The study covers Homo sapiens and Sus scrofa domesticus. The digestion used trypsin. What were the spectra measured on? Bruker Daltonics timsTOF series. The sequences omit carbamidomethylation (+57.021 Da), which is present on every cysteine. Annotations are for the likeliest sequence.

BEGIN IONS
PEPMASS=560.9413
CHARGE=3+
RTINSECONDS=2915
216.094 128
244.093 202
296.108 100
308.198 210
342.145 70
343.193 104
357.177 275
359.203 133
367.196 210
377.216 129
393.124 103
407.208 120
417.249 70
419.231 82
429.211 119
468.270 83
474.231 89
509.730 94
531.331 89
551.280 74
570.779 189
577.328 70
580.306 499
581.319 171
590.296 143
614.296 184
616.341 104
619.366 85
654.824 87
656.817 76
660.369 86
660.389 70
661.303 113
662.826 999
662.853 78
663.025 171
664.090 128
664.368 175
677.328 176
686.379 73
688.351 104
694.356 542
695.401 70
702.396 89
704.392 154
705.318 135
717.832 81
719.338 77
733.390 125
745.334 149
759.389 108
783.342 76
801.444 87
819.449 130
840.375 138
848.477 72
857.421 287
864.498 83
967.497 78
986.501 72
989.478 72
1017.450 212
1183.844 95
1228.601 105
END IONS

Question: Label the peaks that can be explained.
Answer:
- 417.25: y3 +EIR
- 580.31: y4 +Y
- 694.36: y5 +N
- 857.42: y6 +Y
- 429.21: y6++
- 1017.45: y7 +C
- 614.30: y9++ +PI
- 662.83: y10++ +P
- 244.09: b2 +DQ
- 357.18: b3 +L
- 551.28: b5 +PP
- 664.37: b6 +I
- 677.33: y5-NH3
- 840.38: y6-NH3
- 216.09: a2
- 308.20: internal LPP
- 745.33: internal PPICYN

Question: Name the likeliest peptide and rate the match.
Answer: DQLPPICYNYEIR (confidence 0.99)

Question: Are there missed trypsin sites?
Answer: Missed sites: 0.

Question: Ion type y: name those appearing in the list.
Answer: y3, y4, y5, y6, y7, y9 and y10.

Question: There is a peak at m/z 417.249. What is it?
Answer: The peak at m/z 417.249 belongs to y3, i.e. the last 3 residues (EIR), charge 1+.